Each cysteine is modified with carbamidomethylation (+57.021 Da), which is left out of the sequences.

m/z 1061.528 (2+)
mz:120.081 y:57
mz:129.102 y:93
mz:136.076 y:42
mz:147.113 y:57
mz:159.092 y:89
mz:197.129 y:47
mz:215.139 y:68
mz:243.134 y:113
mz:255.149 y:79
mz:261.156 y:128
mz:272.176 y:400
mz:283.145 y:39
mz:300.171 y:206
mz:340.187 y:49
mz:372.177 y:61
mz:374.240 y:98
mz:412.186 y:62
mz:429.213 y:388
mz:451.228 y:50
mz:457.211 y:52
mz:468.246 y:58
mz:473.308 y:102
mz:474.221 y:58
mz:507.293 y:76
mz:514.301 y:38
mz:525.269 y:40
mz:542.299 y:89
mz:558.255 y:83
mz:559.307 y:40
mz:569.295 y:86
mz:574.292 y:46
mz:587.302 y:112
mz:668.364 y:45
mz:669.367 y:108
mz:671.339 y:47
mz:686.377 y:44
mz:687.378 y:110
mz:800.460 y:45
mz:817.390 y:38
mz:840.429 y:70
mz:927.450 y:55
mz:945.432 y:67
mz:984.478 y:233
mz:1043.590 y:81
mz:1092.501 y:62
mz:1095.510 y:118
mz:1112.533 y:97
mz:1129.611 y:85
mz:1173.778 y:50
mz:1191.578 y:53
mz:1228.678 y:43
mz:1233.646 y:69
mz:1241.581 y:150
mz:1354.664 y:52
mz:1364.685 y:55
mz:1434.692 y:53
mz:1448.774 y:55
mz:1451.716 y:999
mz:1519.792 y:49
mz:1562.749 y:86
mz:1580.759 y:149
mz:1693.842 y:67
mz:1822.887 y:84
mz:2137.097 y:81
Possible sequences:
1) WIEIEPLEQGSGFEFVNK 99%
Modifications: none | Chemical formula: C99H144N22O30 | Calculated mass: 2121.0419 Da | Backbone bonds with an ion: 13 of 17 | Neutral mass: 2121.041 Da | Specificity: one end was not made by the enzyme | Order not shown by the fragments: W1-I2, G12-E14, F15-V16
What each peak is:
1451.716  y13
272.176  a2
429.213  b3
984.478  y9
300.171  b2
1241.581  y11
1580.759  y14
261.156  y2
1095.510  y10-NH3
243.134  int. IE
1112.533  y10
129.102  y1-H2O
542.299  b4
159.092  imm. W
1562.749  y14-H2O
1822.887  y16
507.293  y4
840.429  y7
215.139  int. IE-CO
1693.842  y15
372.177  int. EIE
468.246  int. PLEQ
120.081  imm. F
147.113  y1
927.450  y8
1434.692  y13-NH3
1354.664  y12
340.187  int. IEP
671.339  b5
525.269  int. PLEQG
514.301  a4

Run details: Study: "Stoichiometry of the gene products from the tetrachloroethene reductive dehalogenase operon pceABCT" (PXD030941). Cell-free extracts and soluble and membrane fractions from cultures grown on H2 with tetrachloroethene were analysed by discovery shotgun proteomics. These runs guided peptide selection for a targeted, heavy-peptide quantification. Digest: trypsin. Instrument for these spectra: Orbitrap Exploris 480.